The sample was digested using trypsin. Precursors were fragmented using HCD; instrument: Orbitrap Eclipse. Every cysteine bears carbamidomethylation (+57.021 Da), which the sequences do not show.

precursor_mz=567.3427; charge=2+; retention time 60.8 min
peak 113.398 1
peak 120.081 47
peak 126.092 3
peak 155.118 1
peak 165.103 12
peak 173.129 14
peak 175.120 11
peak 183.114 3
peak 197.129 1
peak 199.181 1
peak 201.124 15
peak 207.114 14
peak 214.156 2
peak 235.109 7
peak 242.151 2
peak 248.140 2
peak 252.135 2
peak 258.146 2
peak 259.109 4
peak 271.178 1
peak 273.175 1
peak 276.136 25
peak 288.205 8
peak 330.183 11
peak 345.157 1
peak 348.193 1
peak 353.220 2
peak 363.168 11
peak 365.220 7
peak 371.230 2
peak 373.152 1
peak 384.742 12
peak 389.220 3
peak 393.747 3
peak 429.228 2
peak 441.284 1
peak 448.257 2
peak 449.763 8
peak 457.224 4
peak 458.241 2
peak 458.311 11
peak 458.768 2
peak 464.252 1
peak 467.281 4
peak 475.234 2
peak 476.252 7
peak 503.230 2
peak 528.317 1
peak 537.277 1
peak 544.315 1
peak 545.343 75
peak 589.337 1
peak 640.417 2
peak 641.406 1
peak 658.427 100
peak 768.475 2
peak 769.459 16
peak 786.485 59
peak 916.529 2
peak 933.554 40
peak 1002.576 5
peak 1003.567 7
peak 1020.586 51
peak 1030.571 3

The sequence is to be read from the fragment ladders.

The precursor, m/z 567.3427 with charge state 2+, has neutral mass 1132.671 Da.

Reading the y ions from the C-terminus, with water plus a proton (19.018) as the start:
y1 175.120: +156.102 = R
y2 288.205: +113.085 = L/I
y? 458.311: +170.106 = a gap that fits A + V, or G + L/I (order open)
y? 545.343: +87.032 = S
y? 658.427: +113.084 = L/I
y? 786.485: +128.058 = Q
y? 933.554: +147.069 = F
y? 1020.586: +87.032 = S
From the final y ion to the full peptide (MH+): 113.09 = L/I

b ions read from the N-terminal end; the starting point is a proton (1.007):
b2 201.124: +200.117 = a gap that fits L/I + S, or T + V (order open)
b3 348.193: +147.069 = F
b4 476.252: +128.059 = Q
b5 589.337: +113.085 = L/I

Sequence with mass gaps: LSFQLS[170.106]LR. L is written for L/I.

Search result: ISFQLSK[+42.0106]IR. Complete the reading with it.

- K[+42.0106]: calculated 170.106, observed 170.106
Whole peptide: calculated 1132.660 Da, measured 1132.671.

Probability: 99%
Marked peaks:
658.427 y5
545.343 y4
786.485 y6
1020.586 y8
120.081 Imm-F
933.554 y7
276.136 internal-FQ
769.459 y6-NH3
201.124 b2
173.129 a2
207.114 internal-SF-CO
384.742 y6-H2O++
330.183 b3-H2O
175.120 y1
458.311 y3
363.168 internal-SFQ
288.205 y2
476.252 b4
1003.567 y8-NH3
235.109 internal-SF
1002.576 y8-H2O
467.281 y7++
183.114 b2-H2O
393.747 y6++
126.092 Imm-K(ac)-NH3
389.220 internal-FQL
768.475 y6-H2O
916.529 y7-NH3
242.151 internal-QL
214.156 internal-QL-CO
640.417 y5-H2O
458.241 b4-H2O
448.257 a4
371.230 internal-LSK[+42.0106]
458.768 y7-NH3++
258.146 internal-SK[+42.0106]
353.220 internal-LSK[+42.0106]-H2O
248.140 internal-FQ-CO
528.317 y4-NH3
348.193 b3
345.157 internal-SFQ-H2O
589.337 b5
273.175 y4++
641.406 y5-NH3
271.178 y2-NH3
441.284 y3-NH3